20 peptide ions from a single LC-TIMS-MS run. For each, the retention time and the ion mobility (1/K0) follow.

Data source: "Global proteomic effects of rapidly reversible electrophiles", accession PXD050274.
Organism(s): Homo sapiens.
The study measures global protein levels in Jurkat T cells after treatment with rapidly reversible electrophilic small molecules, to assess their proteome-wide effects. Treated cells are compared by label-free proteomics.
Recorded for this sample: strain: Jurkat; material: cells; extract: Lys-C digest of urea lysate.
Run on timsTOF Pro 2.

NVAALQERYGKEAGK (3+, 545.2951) RT 20.0 min; 1/K0 = 0.822
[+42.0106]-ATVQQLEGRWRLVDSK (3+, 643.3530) RT 36.9 min; 1/K0 = 0.871
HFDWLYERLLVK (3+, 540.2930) RT 39.4 min; 1/K0 = 0.808
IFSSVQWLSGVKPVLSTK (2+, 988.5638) RT 41.0 min; 1/K0 = 1.204
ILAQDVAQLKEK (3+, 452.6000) RT 25.8 min; 1/K0 = 0.743
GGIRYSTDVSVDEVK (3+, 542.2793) RT 26.2 min; 1/K0 = 0.809
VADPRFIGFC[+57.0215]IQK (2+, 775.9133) RT 34.2 min; 1/K0 = 1.031
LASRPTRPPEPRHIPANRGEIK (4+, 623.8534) RT 17.7 min; 1/K0 = 0.925
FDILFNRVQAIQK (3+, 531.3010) RT 36.2 min; 1/K0 = 0.769
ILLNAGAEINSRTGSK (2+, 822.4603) RT 26.6 min; 1/K0 = 1.117
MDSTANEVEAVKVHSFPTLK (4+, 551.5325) RT 31.3 min; 1/K0 = 0.811
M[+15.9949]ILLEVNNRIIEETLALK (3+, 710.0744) RT 45.0 min; 1/K0 = 0.927
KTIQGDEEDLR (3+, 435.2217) RT 18.2 min; 1/K0 = 0.724
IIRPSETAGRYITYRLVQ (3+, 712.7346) RT 31.1 min; 1/K0 = 0.951
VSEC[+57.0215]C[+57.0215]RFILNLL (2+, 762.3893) RT 46.9 min; 1/K0 = 0.993
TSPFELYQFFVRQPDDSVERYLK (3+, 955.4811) RT 47.2 min; 1/K0 = 1.076
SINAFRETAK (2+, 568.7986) RT 19.9 min; 1/K0 = 0.863
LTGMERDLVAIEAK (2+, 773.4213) RT 32.0 min; 1/K0 = 1.051
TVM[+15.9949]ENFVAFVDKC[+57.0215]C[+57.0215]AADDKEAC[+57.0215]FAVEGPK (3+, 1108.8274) RT 37.2 min; 1/K0 = 1.235
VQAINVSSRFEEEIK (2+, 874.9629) RT 30.9 min; 1/K0 = 1.129